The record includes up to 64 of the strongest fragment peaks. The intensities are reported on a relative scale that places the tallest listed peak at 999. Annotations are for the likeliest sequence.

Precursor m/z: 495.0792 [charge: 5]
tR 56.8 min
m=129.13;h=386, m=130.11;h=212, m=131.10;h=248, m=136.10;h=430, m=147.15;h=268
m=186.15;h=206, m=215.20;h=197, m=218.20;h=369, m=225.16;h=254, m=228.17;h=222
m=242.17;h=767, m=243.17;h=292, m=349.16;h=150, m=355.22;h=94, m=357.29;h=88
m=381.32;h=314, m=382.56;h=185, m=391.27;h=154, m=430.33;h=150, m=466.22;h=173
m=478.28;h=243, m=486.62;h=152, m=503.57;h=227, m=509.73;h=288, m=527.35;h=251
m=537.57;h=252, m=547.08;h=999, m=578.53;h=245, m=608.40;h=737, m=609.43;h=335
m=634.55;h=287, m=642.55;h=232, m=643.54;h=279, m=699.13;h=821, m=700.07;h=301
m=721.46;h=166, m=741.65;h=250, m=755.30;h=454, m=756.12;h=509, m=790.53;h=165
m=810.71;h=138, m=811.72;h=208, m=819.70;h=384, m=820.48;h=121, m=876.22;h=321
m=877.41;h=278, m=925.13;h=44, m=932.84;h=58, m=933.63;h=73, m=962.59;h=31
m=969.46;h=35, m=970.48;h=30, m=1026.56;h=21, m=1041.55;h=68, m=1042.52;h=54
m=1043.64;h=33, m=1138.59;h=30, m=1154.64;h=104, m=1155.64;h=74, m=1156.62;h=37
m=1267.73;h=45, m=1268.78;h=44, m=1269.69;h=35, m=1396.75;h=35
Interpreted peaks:
mz,ion
147.15,y1 +K
218.20,y2 +A
381.32,y3 +Y
608.40,y5 +LN
721.46,y6 +L
962.59,y8 +QL
242.17,b2 +LQ
355.22,b3 +I
755.30,b13++
819.70,b14++ +Q
547.08,b14+++
876.22,b15++ +L
932.84,b16++ +L
129.13,y1-H2O
478.28,y4-NH3
1396.75,y12-H2O
699.13,y12-H2O++
225.16,b2-NH3
810.71,b14-H2O++
136.10,imm. Y
609.43,y5 iso1
Proposed peptide: LQIELGKFKAEHDQLLLNYAK
Conf.: 99%
Alternative assignments: none in contention
Theoretical neutral mass: 2470.3584 Da; Error: +0.5 ppm; Bond coverage: 9 of 20; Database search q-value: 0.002; Source protein: Lamin-B1 (Lmnb1, P14733); Species: Mus musculus

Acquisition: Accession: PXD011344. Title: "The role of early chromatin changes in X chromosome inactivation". Organism of origin: Mus musculus. Conditions of this sample: strain: TX1072 female embryonic stem cell line or derived clone; material: embryonic stem cell nuclear extract; extract: anti-FLAG immunoprecipitation, on-bead digest. The proteins were cleaved with trypsin. Measured on Orbitrap Fusion (HCD). MS2 resolution: low (0.5 m/z tolerance).